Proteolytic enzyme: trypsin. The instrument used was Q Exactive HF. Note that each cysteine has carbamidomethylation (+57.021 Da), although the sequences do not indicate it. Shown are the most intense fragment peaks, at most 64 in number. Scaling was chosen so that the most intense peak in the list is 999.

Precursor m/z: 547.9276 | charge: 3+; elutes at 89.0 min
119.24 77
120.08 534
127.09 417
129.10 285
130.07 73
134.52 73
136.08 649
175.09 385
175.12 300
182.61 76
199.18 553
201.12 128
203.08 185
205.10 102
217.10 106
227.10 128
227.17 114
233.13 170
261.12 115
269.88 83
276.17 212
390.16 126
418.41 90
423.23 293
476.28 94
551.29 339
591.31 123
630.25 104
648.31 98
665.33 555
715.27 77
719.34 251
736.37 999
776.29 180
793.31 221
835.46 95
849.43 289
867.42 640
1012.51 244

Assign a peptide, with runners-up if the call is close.
AMNSPEYIANQFTR
How sure: 99%
Other candidates: none close

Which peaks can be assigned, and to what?
mz,ion
120.08,imm(F)
136.08,imm(Y)
175.09,a2
175.12,y1
203.08,b2
227.10,int(PE)
276.17,y2
390.16,int(PEY)
423.23,y3
551.29,y4
630.25,b6
648.31,y5-17
665.33,y5
719.34,y6-17
736.37,y6
776.29,b7-17
793.31,b7
1012.51,y8